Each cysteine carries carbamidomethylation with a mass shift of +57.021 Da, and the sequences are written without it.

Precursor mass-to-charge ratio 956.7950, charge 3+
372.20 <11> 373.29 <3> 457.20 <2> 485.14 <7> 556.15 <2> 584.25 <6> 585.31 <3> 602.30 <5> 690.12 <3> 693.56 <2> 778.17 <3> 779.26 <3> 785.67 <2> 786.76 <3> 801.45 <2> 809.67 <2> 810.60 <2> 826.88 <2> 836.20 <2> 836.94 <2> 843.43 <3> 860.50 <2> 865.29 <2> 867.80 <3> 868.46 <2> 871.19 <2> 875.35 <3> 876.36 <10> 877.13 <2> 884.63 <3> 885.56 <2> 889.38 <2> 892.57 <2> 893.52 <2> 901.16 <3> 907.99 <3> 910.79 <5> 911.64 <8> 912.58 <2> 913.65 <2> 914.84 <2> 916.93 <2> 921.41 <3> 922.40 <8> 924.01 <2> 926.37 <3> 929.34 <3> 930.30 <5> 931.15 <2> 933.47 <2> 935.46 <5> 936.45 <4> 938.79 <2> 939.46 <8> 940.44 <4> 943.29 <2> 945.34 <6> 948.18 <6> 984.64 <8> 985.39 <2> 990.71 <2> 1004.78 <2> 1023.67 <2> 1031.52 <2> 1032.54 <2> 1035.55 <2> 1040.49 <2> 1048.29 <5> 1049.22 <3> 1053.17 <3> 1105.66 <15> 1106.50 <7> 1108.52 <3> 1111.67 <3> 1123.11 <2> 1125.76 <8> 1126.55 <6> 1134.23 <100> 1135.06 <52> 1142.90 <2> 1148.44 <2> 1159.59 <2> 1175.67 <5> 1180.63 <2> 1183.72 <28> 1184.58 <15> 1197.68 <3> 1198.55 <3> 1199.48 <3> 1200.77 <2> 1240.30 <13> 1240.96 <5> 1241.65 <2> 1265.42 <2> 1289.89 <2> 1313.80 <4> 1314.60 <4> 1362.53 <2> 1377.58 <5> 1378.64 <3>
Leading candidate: ELM(ox)IVGNQFSYEDFAPHGISVLEEK, 0.99
Modifications: oxidation on M3; Chemical formula: C129H194N30O42S; Precursor error: -1.9 ppm; Intensity explained: 36%; Precursor neutral mass: 2867.363 Da
Annotation: y10+ at 1108.52, y16++ at 910.79, y19++ at 1105.66, y20++ at 1134.23, y21++ at 1183.72, y22++ at 1240.30, y23+++ at 876.36, b5+ at 602.30, b8+ at 901.16, b3-H2O+ at 372.20, b3-H2O+ M+1 at 373.29

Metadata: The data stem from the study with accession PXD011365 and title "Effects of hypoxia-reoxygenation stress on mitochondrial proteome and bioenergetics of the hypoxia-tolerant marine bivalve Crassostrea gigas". The sample comes from Magallana gigas. Protease for the digest: trypsin. MS2 resolution: low (0.5 m/z tolerance).